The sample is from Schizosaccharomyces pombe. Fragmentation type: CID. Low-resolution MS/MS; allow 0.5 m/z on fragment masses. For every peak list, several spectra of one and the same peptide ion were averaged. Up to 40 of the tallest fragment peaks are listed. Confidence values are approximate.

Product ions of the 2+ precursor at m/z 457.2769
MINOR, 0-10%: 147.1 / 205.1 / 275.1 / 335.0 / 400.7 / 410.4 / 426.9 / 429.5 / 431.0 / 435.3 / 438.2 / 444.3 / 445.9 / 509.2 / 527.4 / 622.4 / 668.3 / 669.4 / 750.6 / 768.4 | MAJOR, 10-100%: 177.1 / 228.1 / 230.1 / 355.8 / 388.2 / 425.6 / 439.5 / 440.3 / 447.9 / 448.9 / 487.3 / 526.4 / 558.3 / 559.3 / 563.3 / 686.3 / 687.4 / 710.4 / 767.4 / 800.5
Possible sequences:
- INQAVLQK, 99%
Mods: none; Elemental formula: C40H72N12O12; Theoretical neutral mass: 912.5393 Da; Matched intensity: 48%; Protein: Poly(A) RNA polymerase cid14 (cid14, Q9UTN3); Location: 269-276; Species: Schizosaccharomyces pombe; Residues the ladder does not order: none
Assigned peaks: precursor-H2O^2 = 447.9, y6 = 686.3, y5 = 558.3, y3 = 388.2, b2 = 228.1, y4 = 487.3, y6+i = 687.4, y7 = 800.5, b5 = 526.4, b7 = 767.4, y5+i = 559.3, b5-NH3 = 509.2, y7^2 = 400.7, y6-NH3 = 669.4, y2 = 275.1, y1 = 147.1, b6-NH3 = 622.4, y6-H2O = 668.3